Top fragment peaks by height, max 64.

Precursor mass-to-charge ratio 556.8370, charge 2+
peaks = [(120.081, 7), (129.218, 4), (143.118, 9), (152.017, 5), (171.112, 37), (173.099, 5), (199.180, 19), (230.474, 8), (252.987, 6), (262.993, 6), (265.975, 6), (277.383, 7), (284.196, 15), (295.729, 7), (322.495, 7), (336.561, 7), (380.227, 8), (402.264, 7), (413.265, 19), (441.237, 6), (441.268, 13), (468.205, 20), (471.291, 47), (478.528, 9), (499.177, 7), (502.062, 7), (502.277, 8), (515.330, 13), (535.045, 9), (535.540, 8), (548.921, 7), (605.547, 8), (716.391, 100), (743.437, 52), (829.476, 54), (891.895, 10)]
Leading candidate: AVLLSGTPGIGK
Match confidence: 90%
Elemental formula: C50H89N13O15
Calculated monoisotopic mass: 1111.6601 Da
Matched intensity: 46%
Cleavages seen: 4 of 11
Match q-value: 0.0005
Order taken from the database: A1-V2, S5-T7, P8-K12
Explained peaks:
143.118 a2
171.112 b2
284.196 b3
471.291 y5
716.391 y8
829.476 y9

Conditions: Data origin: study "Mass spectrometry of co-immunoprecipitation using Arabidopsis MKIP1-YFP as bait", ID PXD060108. organism=Arabidopsis thaliana. Recorded for this sample: strain: Col-0; extract: anti-YFP co-immunoprecipitate. For digestion, trypsin was used. Tandem mass spectra were obtained on Q Exactive. The software merged each recognised isotope cluster into one peak at charge 1.